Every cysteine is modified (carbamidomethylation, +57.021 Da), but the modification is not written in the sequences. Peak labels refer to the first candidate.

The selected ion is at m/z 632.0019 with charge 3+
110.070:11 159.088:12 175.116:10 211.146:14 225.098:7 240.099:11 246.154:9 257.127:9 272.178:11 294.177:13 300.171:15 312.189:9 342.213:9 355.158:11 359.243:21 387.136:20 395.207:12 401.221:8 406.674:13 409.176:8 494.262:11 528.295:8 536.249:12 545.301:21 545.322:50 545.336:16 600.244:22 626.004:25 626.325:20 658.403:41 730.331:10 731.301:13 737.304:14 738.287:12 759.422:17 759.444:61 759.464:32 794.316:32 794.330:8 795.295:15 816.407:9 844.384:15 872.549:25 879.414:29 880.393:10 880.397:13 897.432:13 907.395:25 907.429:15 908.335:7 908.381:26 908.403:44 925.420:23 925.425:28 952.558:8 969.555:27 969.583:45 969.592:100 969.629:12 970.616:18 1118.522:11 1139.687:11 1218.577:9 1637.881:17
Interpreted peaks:
m/z 110.070: imm H
m/z 175.116: y1
m/z 211.146: internal LP
m/z 240.099: b2-NH3
m/z 246.154: y2
m/z 257.127: b2
m/z 272.178: internal LW-CO
m/z 294.177: internal PLT-H2O
m/z 300.171: internal LW
m/z 312.189: internal PLT
m/z 342.213: y3-NH3
m/z 359.243: y3
m/z 387.136: b3-NH3
m/z 401.221: internal TLW
m/z 406.674: b7^2
m/z 528.295: y4-NH3
m/z 545.322: y4
m/z 600.244: b5-H2O
m/z 626.004: precursor-H2O^3
m/z 626.325: precursor-NH3^3
m/z 658.403: y5
m/z 737.304: b6-H2O
m/z 738.287: b6-NH3
m/z 759.444: y6
m/z 794.330: b7-H2O
m/z 795.295: b7-NH3
m/z 816.407: b14-NH3^2
m/z 872.549: y7
m/z 897.432: a8
m/z 907.395: b8-H2O
m/z 908.403: b8-NH3
m/z 925.420: b8
m/z 952.558: y8-NH3
m/z 969.592: y8
m/z 1118.522: b10-NH3
m/z 1139.687: y10
m/z 1218.577: b11-H2O
m/z 1637.881: y14
Interpretation: QQM(+15.99)VDHGLPLTLWLAR, almost certain, 99%
Mods: oxidation on M3; Calculated mass: 1892.9931 Da; Error: -4.9 ppm; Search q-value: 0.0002; Neutral mass: 1892.984 Da; Stretches of unproven order: M3-H6

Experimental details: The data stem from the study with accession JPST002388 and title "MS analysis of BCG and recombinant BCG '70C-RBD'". Experimental condition: organism: Mycobacterium bovis BCG; medium: Sauton medium; extract: SDS-PAGE gel band, in-gel trypsin digest. The proteins underwent trypsin digestion. Recorded on TripleTOF 5600.